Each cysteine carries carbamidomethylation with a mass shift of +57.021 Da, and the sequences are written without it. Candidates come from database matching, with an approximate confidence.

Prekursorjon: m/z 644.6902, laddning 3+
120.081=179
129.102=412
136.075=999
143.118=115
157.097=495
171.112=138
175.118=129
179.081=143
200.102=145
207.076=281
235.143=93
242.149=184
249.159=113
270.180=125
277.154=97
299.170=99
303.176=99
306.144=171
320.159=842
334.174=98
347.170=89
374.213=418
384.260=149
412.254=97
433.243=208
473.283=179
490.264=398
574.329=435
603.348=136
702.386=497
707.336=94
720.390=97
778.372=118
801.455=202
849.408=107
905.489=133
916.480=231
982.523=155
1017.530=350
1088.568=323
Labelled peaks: 175.12 -> y1; 303.18 -> y2; 374.21 -> y3; 473.28 -> y4; 574.33 -> y5; 702.39 -> y6; 801.46 -> y7; 916.48 -> y8; 1017.53 -> y9; 1088.57 -> y10; 157.10 -> b1; 320.16 -> b2; 433.24 -> b3; 490.26 -> b4; 603.35 -> b5; 129.10 -> a1; 143.12 -> int. IG-CO; 171.11 -> int. IG; 200.10 -> int. AQ; 242.15 -> int. GLA; 249.16 -> int. YI-CO; 277.15 -> int. YI; 299.17 -> int. VAQ; 334.17 -> int. YIG; 136.08 -> imm. Y
ID: [+43.0058]-LYIGLAGLATDVQTVAQR
P(correct): 0.99
Alternatives: none
Mods: carbamylation on the N-terminus; Chemical formula: C85H142N24O27; Share of listed intensity explained: 78%; Bonds covered: 15 of 17; From protein: Proteasome subunit beta type-3 (PSMB3, P49720); Residues: 49-66; Precursor neutral mass: 1931.049 Da; Order not fixed by the main ion series: A6-L8

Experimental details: Species of origin: Homo sapiens. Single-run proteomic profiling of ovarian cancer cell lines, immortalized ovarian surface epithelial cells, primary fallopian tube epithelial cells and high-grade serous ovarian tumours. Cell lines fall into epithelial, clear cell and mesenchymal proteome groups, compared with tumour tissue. Sample details: material: cell line; strain: 59M. Proteins were subjected to digestion with trypsin. Fragmentation was carried out by HCD.